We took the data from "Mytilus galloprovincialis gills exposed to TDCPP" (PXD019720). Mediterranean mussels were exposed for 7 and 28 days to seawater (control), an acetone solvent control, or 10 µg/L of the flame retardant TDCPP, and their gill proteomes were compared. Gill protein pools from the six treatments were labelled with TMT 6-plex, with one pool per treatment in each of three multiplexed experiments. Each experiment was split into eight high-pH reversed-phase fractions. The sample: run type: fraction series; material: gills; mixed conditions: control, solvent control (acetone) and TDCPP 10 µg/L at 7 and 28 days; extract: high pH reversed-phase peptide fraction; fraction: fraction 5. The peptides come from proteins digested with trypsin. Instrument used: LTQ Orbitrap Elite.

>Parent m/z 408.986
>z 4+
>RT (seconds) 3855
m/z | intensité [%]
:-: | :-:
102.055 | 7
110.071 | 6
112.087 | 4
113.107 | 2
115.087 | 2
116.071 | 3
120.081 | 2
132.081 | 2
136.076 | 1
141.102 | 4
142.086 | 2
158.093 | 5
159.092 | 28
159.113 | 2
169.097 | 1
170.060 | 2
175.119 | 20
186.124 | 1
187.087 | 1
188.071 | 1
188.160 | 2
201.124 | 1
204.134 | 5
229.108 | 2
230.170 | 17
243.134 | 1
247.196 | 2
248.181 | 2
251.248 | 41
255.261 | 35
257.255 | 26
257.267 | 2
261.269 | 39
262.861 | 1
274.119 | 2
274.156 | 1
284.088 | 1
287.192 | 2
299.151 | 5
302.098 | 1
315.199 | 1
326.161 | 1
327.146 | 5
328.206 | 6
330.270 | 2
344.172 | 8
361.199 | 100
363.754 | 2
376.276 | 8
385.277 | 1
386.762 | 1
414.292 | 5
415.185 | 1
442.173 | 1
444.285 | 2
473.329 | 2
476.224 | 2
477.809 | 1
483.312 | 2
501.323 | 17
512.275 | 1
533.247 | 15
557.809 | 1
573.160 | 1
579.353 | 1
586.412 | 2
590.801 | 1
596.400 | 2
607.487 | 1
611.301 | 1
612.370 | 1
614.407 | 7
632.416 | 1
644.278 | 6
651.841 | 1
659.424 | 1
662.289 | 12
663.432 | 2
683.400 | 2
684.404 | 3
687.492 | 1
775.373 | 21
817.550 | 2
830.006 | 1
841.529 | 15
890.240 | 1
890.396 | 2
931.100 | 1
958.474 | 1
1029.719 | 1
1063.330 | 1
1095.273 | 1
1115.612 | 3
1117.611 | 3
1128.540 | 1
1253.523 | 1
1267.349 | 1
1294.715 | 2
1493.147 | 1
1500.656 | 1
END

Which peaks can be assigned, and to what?
y1 +R 175.119, y2 +W 361.199, y3 +D 476.224, y4 +G 533.247, y5 +E 662.289, y6 +L 775.373, y7 +D 890.396, b6^2 579.353, y1-17 158.093, y2-17 344.172, y5-18 644.278, b2-17^2 363.754, b3-17 841.529, b4-17^2 477.809, internal-LE 243.134, internal-EGD-18 284.088, internal-EGD 302.098, internal-DLEG 415.185, Imm-E 102.055, Imm-R-17 112.087, Imm-W 159.092, intact tag 230.170

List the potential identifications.
[+229.1629]-RK[+229.1629]DLEGDWR, very high, 99%

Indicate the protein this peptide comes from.
CCDC81 HU domain-containing protein (MGAL_10B040399, A0A8B6F3E2), residues 633 to 641.

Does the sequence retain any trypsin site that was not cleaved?
2 skipped, after R1 and K2.

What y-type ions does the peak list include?
y1, y2, y3, y4, y5, y6 and y7.